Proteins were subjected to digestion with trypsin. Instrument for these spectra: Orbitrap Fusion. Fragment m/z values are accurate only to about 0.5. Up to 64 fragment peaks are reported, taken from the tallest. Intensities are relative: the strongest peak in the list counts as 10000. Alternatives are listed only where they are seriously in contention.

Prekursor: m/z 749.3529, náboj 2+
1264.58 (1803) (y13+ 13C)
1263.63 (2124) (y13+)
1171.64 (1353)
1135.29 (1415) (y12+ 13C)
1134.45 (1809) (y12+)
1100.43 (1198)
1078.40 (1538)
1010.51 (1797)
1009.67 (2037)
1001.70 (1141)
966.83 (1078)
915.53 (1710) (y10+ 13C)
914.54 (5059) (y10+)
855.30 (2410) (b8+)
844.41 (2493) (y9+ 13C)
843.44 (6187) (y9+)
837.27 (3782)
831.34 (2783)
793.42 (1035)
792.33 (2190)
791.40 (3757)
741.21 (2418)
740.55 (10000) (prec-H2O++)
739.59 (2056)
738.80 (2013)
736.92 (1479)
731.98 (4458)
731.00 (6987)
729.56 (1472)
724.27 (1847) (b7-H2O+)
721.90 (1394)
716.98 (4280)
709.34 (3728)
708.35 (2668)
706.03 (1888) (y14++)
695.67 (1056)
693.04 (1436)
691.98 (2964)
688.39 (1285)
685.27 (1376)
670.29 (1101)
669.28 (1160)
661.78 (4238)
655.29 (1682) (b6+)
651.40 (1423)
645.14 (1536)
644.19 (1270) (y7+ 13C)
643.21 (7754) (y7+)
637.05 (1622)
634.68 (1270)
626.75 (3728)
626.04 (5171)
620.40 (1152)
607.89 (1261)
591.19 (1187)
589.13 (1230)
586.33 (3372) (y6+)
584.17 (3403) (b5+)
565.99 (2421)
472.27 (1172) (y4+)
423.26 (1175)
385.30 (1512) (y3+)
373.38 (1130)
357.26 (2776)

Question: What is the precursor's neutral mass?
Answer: The expression (m/z − 1.00728) × 2 evaluates to 1496.691 Da.

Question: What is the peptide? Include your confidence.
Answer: SM(ox)EGYASIGGGSPLR
ID confidence: confident, 99%